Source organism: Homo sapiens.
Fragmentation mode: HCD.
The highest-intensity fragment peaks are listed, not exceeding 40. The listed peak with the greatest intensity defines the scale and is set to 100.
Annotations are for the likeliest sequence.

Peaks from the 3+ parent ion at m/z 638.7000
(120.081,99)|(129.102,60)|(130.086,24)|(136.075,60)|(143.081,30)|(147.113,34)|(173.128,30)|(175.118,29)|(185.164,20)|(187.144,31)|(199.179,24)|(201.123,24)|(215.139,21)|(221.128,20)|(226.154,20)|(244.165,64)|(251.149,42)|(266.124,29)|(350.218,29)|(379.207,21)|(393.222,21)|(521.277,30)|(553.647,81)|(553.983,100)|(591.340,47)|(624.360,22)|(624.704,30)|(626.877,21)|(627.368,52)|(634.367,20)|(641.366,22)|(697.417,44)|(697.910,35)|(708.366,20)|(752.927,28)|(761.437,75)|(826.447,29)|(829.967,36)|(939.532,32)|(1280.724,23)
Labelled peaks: y1 147.11, y2 244.17, y7 826.45, y8 939.53, y10++ 591.34, y11 1280.72, y12++ 697.42, y13++ 761.44, y14++ 829.97, y14+++ 553.65, b1 143.08, b3 393.22, b4 521.28, b5 634.37, y1-H2O 129.10, y1-NH3 130.09, y2-H2O 226.15, y4-H2O++ 221.13, y13-NH3++ 752.93, int. LHQ 379.21, y14+++ iso1 553.98
Peptide matches:
1. [Carbamyl]-VLHQLVEIINRPNTPK (confidence 0.99)
PTMs: carbamylation on the N-terminus
Formula: C85H144N26O24
Matched intensity: 57%
Bonds covered: 10 of 15
Protein's organism: Homo sapiens
Precursor neutral mass: 1913.078 Da